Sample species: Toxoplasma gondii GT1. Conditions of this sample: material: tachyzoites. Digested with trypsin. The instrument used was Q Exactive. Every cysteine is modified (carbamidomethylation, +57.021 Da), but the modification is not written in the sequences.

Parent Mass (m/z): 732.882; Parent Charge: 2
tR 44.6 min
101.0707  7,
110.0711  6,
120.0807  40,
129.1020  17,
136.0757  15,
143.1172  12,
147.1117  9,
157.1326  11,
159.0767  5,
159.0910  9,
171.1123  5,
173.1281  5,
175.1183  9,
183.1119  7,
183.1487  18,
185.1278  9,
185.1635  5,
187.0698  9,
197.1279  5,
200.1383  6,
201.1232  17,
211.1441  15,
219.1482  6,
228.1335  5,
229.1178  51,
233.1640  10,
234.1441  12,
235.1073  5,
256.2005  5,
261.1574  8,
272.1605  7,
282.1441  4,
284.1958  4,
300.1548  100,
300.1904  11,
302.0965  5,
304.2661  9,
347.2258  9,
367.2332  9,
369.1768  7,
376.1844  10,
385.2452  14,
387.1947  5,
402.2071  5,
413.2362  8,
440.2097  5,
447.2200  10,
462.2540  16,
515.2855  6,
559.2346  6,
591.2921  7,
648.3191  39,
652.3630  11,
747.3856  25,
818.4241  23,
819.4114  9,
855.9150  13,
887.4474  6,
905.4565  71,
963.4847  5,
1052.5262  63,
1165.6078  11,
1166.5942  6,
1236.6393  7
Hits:
1. LDALFSAVGEDLSK | 99%
Modified residues: none
Calculated mass: 1463.7508 Da
Bonds covered: 12 of 13
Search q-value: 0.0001
Source protein: Methyltransferase domain-containing protein (TGGT1_213740, S7UPB0)
Protein positions: 790-803
Species: Toxoplasma gondii
Residues whose order the peaks leave open: L1-D2
Matched peaks: 147.11: y1, 234.14: y2, 347.23: y3, 462.25: y4, 591.29: y5, 648.32: y6, 747.39: y7, 818.42: y8, 905.46: y9, 1052.53: y10, 1165.61: y11, 1236.64: y12, 229.12: b2, 300.15: b3, 413.24: b4, 129.10: y1-18, 887.45: y9-18, 282.14: b3-18, 201.12: a2, 272.16: a3, 385.25: a4, 143.12: internal-AV-28, 157.13: internal-AL-28, 159.08: internal-SA, 171.11: internal-AV, 185.13: internal-AL, 187.07: internal-DA, 228.13: internal-AVG, 233.16: internal-LF-28, 235.11: internal-FS, 261.16: internal-LF, 302.10: internal-GED, 447.22: internal-DALF, 120.08: imm F